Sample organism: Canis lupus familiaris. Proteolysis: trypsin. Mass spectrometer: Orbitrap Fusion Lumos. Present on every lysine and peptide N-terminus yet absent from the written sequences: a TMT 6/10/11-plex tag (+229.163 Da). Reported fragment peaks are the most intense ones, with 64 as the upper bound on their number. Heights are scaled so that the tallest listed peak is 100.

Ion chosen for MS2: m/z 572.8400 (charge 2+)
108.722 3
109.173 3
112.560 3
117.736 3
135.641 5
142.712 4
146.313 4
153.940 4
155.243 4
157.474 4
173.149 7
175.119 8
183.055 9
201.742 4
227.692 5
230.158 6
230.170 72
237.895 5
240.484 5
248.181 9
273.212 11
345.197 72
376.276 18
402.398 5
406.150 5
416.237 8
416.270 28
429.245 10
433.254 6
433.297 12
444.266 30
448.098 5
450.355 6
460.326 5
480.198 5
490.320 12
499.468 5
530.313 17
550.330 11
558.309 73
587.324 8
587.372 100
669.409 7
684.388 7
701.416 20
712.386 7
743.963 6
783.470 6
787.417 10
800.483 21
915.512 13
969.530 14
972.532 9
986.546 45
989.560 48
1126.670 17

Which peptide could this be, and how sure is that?
DVNPGGK, 99%

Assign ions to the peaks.
y1 = 376.276, y2 = 433.297, y3 = 490.320, y4 = 587.372, y5 = 701.416, y6 = 800.483, b1 = 345.197, b2 = 444.266, b3 = 558.309, b5 = 712.386, y5-NH3 = 684.388, a2 = 416.270, a3 = 530.313, cleaved tag = 230.170

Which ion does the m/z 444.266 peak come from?
The peak at m/z 444.266 comes from b2, that is, the first 2 residues (DV), charge 1+.

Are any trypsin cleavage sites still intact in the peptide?
It has none.

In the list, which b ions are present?
b1, b2, b3 and b5.